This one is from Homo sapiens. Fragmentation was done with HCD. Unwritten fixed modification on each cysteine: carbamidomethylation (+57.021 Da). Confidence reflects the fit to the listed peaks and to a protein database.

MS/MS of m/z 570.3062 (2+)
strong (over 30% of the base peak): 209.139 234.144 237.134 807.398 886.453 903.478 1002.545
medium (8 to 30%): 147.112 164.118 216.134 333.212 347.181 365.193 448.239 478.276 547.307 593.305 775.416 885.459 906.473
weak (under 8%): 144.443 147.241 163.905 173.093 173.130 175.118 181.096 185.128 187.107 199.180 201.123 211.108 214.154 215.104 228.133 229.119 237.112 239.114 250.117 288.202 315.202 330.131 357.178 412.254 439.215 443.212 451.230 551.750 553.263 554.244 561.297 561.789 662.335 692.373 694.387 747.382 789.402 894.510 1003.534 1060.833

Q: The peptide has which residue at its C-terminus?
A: Lysine, symbol K.

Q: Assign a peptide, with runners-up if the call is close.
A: HVQIDVDVSK [firm, 99%]

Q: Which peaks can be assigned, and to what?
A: 147.112 y1 | 187.107 VS internal | 201.123 ID-CO internal | 209.139 a2 | 215.104 DV internal | 216.134 y2-H2O | 228.133 VQ internal | 229.119 ID internal | 234.144 y2 | 237.134 b2 | 315.202 y3-H2O | 330.131 DVD internal | 333.212 y3 | 347.181 b3-H2O | 357.178 QID internal | 365.193 b3 | 443.212 IDVD internal | 448.239 y4 | 478.276 b4 | 547.307 y5 | 561.297 prec-H2O^2 | 561.789 prec-NH3^2 | 593.305 b5 | 662.335 y6 | 692.373 b6 | 775.416 y7 | 807.398 b7 | 885.459 y8-H2O | 886.453 y8-NH3 | 903.478 y8 | 906.473 b8 | 1002.545 y9

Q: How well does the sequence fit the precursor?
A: Error in ppm: -0.3 (calculated m/z 570.3064).